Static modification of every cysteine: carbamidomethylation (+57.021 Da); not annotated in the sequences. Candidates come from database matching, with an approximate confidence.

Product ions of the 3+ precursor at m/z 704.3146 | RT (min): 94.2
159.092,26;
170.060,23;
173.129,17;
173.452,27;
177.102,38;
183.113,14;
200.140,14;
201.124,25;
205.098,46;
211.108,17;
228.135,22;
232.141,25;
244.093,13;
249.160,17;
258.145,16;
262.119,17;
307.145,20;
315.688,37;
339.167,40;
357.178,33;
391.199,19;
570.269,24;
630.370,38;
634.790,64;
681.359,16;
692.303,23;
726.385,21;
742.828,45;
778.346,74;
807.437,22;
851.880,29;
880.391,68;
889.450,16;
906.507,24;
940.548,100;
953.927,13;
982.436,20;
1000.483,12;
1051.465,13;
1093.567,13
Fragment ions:
a2	177.102
b2	205.098
y2	232.141
int. GFG	262.119
y5++	315.688
y9++	570.269
y5	630.370
y10++	634.790
y11++	692.303
y12++	742.828
y13++	778.346
y14++	851.880
y15++	880.391
y16++	953.927
y17++	982.436
y8-NH3	1051.465
Call: FGFGFATDEACYDIREGR - 0.99
Precursor mass error: +0.3 ppm; Matched intensity: 50%; Cleavages seen: 11 of 17; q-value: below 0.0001; Protein match: N-acetyl sugar amidotransferase (HMPREF0397_1941, D5RFF6); Protein positions: 291-308; Measured neutral mass: 2109.922 Da; Residues whose order the peaks leave open: A10-D13, I14-E16, G17-R18

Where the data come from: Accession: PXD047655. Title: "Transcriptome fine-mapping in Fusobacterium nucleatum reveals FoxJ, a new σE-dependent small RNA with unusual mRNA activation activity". Organism(s): Fusobacterium nucleatum subsp. nucleatum ATCC 23726. Sample conditions: strain: ATCC 23726; material: cells; genome: NZ_CP028109.1. The digest was prepared with trypsin. Fragmentation by HCD; spectra measured on Orbitrap Fusion.